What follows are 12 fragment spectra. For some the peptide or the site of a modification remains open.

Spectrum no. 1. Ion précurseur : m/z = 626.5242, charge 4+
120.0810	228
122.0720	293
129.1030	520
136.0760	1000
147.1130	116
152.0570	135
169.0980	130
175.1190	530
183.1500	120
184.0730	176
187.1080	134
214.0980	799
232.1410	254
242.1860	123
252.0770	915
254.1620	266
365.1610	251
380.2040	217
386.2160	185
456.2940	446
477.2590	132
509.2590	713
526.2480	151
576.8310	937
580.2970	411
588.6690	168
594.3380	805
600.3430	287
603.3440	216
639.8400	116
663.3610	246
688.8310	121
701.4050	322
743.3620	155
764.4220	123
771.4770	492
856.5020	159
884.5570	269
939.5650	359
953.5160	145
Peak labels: 175.12: y1 | 242.19: b2 | 526.25: b8²⁺ | 688.83: b11²⁺ | 509.26: y5-H3PO4 | 580.30: y6-H3PO4 | 743.36: y7-H3PO4 | 953.52: b8-H3PO4 | 477.26: b8-H3PO4²⁺ | 639.84: b11-H3PO4²⁺ | 136.08: imm(Y)
Suggested sequence: KLS[+79.9663]LEREDPLDNGNYAAS[+79.9663]GHR via the M+1 peak
Estimated probability: 50%
Also possible: KLS[+79.9663]LEREDPLDN[+0.9840]GNYAAS[+79.9663]GHR (30%); KLS[+79.9663]LEREDPLDNGN[+0.9840]YAAS[+79.9663]GHR (5%)
Either deamidation, or the instrument picked a heavier isotope.
Taxon: Neurospora crassa

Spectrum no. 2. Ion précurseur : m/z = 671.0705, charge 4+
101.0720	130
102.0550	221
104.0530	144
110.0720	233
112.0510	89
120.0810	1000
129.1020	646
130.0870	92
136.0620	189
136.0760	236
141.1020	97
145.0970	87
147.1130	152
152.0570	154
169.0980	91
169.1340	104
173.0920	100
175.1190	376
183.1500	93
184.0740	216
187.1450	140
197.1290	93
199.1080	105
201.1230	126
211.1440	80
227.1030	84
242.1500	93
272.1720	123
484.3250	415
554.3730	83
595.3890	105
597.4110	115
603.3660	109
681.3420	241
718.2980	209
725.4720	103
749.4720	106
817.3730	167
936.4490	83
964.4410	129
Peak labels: 147.11: y1 | 718.30: b6 | 817.37: b7 | 964.44: b8 | 129.10: y1-H2O | 130.09: y1-NH3 | 554.37: y5-H3PO4 | 936.45: a8 | 102.06: imm(E) | 104.05: imm(M) | 120.08: imm(F)
Suggested sequence: MMSRPDVFPPSPESAETPAS[+79.9663]PLKK via the M+2 peak
Estimated probability: 30%
Also possible: MMSRPDVFPPSPESAET[+79.9663]PASPLKK via the M+2 peak (15%); MMSRPDVFPPS[+79.9663]PESAETPASPLKK via the M+2 peak (10%)
Too few site-determining ions to place the modification firmly.

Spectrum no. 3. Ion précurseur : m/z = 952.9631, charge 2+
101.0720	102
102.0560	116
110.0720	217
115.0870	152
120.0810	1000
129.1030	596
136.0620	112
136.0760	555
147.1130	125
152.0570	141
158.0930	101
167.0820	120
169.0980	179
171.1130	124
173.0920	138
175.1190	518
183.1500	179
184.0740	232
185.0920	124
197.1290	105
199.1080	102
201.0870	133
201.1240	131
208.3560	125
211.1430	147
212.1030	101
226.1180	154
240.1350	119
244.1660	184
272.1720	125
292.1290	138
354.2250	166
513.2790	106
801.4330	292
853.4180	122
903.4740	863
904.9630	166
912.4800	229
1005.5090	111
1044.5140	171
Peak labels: 175.12: y1 | 272.17: y2 | 801.43: y7 | 1044.51: y10 | 158.09: y1-NH3 | 354.23: b3-H3PO4 | 1005.51: b10-H3PO4 | 903.47: parent-H3PO4²⁺
Suggested sequence: KRS[+79.9663]PVPDGADSPTMLPR via the M+1 peak
Estimated probability: 90%
Also possible: n/a
Chemical formula: C77H131N24O28PS
Theoretical neutral mass: 1902.9023 Da
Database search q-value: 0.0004
Taxon: Neurospora crassa

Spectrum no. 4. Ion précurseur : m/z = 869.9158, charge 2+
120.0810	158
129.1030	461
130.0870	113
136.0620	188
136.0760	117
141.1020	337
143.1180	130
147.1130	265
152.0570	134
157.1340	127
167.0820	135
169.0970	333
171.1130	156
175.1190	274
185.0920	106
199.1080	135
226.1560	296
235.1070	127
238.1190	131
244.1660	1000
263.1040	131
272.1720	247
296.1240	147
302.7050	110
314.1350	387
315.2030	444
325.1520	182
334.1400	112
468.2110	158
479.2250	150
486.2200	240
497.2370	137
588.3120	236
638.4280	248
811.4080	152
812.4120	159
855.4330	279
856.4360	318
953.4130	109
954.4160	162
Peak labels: 147.11: y1 | 244.17: y2 | 315.20: y3 | 638.43: y6 | 169.10: b2 | 129.10: y1-H2O | 130.09: y1-NH3 | 226.16: y2-H2O | 238.12: b3-H2O | 497.24: b6-H3PO4 | 141.10: a2
Suggested sequence: APSGTT[+79.9663]PVQT[+79.9663]PLLAPK via the M+1 peak
Estimated probability: 60%
Also possible: APSGT[+79.9663]TPVQT[+79.9663]PLLAPK via the M+1 peak (20%); APS[+79.9663]GTTPVQT[+79.9663]PLLAPK via the M+1 peak (5%)
Too few site-determining ions to place the modification firmly.
Taxon: Neurospora crassa

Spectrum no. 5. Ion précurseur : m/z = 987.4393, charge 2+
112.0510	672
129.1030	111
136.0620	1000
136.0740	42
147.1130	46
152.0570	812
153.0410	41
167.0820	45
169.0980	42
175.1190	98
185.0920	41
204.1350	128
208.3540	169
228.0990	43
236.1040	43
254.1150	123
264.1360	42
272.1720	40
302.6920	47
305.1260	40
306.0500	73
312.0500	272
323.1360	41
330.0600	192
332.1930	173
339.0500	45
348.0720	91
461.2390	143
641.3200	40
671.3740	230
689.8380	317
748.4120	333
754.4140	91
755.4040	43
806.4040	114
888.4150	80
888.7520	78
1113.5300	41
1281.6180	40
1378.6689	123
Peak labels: 147.11: y1 | 204.14: y2 | 332.19: y4 | 461.24: y5 | 671.37: y7 | 129.10: y1-H2O | 754.41: y8-H3PO4
Suggested sequence: GSSSAGGTSGNVAST[+79.9663]PIEGAGK via the M+2 peak
Estimated probability: 75%
Also possible: GSSSAGGTSGNVAS[+79.9663]TPIEGAGK via the M+2 peak (10%)
Too few site-determining ions to place the modification firmly.
Taxon: Neurospora crassa

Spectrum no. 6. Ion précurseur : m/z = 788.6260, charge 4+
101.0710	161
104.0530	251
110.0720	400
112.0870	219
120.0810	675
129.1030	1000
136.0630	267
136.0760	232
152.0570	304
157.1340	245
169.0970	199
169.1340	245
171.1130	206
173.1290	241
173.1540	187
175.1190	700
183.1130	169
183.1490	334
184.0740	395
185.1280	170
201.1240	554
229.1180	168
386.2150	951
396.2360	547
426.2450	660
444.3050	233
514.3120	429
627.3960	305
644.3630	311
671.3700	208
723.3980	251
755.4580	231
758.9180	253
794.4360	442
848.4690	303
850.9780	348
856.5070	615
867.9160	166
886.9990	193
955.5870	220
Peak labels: 175.12: y1 | 386.22: y3 | 514.31: y4 | 627.40: y5 | 755.46: y6 | 856.51: y7 | 955.59: y8 | 671.37: y12²⁺ | 229.12: b2 | 201.12: a2 | 171.11: int(LG) | 101.07: imm(Q) | 104.05: imm(M) | 110.07: imm(H) | 112.09: imm(R-NH3) | 120.08: imm(F)
Suggested sequence: DLEHRKS[+79.9663]FDDSNLGDGPTMVTQLKPNR via the M+1 peak
Estimated probability: 45%
Also possible: DLEHRKSFDDS[+79.9663]NLGDGPTMVTQLKPNR via the M+1 peak (40%)
Too few site-determining ions to place the modification firmly.
Taxon: Neurospora crassa

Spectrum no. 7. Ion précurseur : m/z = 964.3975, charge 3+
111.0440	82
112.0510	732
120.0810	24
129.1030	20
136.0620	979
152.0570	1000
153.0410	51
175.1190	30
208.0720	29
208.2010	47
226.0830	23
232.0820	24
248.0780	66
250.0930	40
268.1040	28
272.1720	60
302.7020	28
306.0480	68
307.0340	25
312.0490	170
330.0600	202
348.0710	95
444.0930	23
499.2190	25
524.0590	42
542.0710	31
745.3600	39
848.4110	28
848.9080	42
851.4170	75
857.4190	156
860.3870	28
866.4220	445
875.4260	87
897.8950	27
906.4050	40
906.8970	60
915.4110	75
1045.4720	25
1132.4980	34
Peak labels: 175.12: y1 | 272.17: y2 | 745.36: y7 | 860.39: y8 | 1045.47: y10 | 1132.50: y11 | 499.22: b5-NH3
Suggested sequence: QTSQAAAS[+79.9663]NPTS[+79.9663]PSQAASGQDGNNSTPR via the M+1 peak
Estimated probability: 15%
Also possible: QTS[+79.9663]QAAASNPTS[+79.9663]PSQAASGQDGNNSTPR via the M+1 peak (10%); QT[+79.9663]SQAAASNPTS[+79.9663]PSQAASGQDGNNSTPR via the M+1 peak (5%)
Too few site-determining ions to place the modification firmly.

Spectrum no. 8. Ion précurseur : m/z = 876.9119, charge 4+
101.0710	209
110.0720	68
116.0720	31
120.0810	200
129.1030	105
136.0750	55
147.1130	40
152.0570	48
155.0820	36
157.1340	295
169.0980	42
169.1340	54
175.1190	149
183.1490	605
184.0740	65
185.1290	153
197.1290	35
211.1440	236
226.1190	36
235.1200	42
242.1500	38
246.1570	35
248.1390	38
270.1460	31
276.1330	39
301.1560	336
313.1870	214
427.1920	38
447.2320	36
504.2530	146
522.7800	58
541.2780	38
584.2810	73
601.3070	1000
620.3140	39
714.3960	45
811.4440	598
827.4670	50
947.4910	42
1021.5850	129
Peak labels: 175.12: y1 | 246.16: y2 | 447.23: y4 | 504.25: y5 | 601.31: y6 | 301.16: y6²⁺ | 714.40: y7 | 811.44: y8 | 1021.59: y10 | 185.13: b2 | 313.19: b3 | 584.28: y6-NH3 | 157.13: a2 | 155.08: int(PG) | 169.10: int(PA) | 169.13: int(VP-CO) | 183.15: int(PI-CO) | 197.13: int(VP) | 211.14: int(PI) | 235.12: int(PH) | 242.15: int(IQ) | 248.14: int(QF-CO) | 276.13: int(QF) | 427.19: int(THST) | 101.07: imm(Q) | 110.07: imm(H) | 120.08: imm(F)
Suggested sequence: AIQFGFDES[+79.9663]PAITHSTPHAAGS[+79.9663]VPIPIPGSNAR via the M+2 peak
Estimated probability: 30%
Also possible: AIQFGFDES[+79.9663]PAITHST[+79.9663]PHAAGSVPIPIPGSNAR via the M+2 peak (20%); AIQFGFDESPAITHST[+79.9663]PHAAGS[+79.9663]VPIPIPGSNAR via the M+2 peak (10%); AIQFGFDES[+79.9663]PAITHS[+79.9663]TPHAAGSVPIPIPGSNAR via the M+2 peak (10%)
Too few site-determining ions to place the modification firmly.

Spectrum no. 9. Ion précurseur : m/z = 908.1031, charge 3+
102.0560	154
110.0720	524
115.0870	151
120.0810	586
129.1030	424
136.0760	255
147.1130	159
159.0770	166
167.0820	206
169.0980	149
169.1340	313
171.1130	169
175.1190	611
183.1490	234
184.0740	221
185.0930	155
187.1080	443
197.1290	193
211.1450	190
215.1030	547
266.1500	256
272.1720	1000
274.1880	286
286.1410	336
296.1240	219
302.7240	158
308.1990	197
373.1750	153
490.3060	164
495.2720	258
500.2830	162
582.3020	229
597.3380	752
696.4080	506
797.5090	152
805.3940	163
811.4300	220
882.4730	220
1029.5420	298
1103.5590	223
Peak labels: 175.12: y1 | 274.19: y2 | 500.28: y4 | 597.34: y5 | 696.41: y6 | 811.43: y7 | 882.47: y8 | 1029.54: y9 | 805.39: b6 | 1103.56: b9 | 169.13: int(PV-CO) | 187.11: int(DV-CO) | 197.13: int(PV) | 215.10: int(DV) | 286.14: int(ADV) | 102.06: imm(E) | 110.07: imm(H) | 120.08: imm(F) | 136.08: imm(Y)
Suggested sequence: LLYHDYLANPES[+79.9663]PVFADVPPEVR via the M+1 peak
Estimated probability: 90%
Also possible: n/a
Chemical formula: C123H182N29O39P
Theoretical neutral mass: 2720.2887 Da
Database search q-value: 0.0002
Taxon: Neurospora crassa

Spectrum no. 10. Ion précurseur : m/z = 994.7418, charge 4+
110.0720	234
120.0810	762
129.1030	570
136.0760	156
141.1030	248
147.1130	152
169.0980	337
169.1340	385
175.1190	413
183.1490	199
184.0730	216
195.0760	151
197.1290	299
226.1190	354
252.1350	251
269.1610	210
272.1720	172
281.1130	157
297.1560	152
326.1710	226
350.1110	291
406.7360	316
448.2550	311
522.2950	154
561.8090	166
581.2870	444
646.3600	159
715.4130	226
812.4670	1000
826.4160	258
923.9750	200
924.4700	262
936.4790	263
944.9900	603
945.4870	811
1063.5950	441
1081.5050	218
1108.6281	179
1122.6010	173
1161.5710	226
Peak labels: 175.12: y1 | 715.41: y7 | 812.47: y8 | 406.74: y8²⁺ | 1161.57: y11 | 581.29: y11²⁺ | 826.42: b7 | 1081.51: b20²⁺ | 448.26: y9-H3PO4²⁺ | 1063.60: y11-H3PO4 | 350.11: int(PAT[+79.9663]) | 110.07: imm(H) | 120.08: imm(F)
Suggested sequence: VDLFVHDPS[+79.9663]EPAISHAPTPAPVIETIPAT[+79.9663]PPASSVVR via the M+1 peak
Estimated probability: 30%
Also possible: VDLFVHDPSEPAISHAPT[+79.9663]PAPVIETIPAT[+79.9663]PPASSVVR via the M+1 peak (20%); VDLFVHDPSEPAIS[+79.9663]HAPTPAPVIETIPAT[+79.9663]PPASSVVR via the M+1 peak (5%)
Too few site-determining ions to place the modification firmly.

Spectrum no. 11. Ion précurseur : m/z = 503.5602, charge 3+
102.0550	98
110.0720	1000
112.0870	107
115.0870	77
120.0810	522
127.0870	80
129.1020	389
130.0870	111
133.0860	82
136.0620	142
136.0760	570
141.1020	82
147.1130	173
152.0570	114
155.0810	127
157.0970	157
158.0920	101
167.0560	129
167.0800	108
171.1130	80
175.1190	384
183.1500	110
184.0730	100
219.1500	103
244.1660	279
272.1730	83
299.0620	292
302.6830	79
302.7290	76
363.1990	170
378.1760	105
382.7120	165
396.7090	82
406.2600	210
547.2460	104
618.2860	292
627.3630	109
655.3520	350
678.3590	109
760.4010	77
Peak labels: none
Suggested sequence: no confident match

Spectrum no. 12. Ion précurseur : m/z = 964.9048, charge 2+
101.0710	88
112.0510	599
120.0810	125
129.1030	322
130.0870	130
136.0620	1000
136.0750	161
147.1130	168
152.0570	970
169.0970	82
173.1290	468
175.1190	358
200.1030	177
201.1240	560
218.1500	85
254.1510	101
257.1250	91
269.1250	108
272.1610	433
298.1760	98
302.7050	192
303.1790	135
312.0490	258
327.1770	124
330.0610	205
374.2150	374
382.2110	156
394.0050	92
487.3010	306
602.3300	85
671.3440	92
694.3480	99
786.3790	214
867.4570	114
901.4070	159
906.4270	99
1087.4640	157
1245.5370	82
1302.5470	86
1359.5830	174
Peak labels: 175.12: y1 | 303.18: y2 | 374.22: y3 | 487.30: y4 | 602.33: y5 | 201.12: b2 | 272.16: b3 | 671.34: y6-H3PO4 | 786.38: y7-H3PO4 | 901.41: y8-H3PO4 | 1087.46: y10-H3PO4 | 1245.54: y12-H3PO4 | 1302.55: y13-H3PO4 | 1359.58: y14-H3PO4 | 254.15: b3-H2O | 382.21: b5-H2O | 173.13: a2 | 200.10: int(AQ) | 257.13: int(AGAG) | 101.07: imm(Q)
Suggested sequence: SLAAGAGGGTGEDDS[+79.9663]DIAQR via the M+1 peak
Estimated probability: 99%
Also possible: n/a
Chemical formula: C72H119N24O36P
Theoretical neutral mass: 1926.7956 Da
Taxon: Neurospora crassa

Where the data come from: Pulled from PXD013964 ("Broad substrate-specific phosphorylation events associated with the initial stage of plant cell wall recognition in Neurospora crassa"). Origin (species): Neurospora crassa. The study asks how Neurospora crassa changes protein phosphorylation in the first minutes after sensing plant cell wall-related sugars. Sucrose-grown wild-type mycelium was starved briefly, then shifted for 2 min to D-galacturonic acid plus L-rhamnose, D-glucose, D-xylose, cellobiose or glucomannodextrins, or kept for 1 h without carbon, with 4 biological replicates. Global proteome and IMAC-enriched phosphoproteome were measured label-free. enzyme=trypsin. Measured on Q Exactive.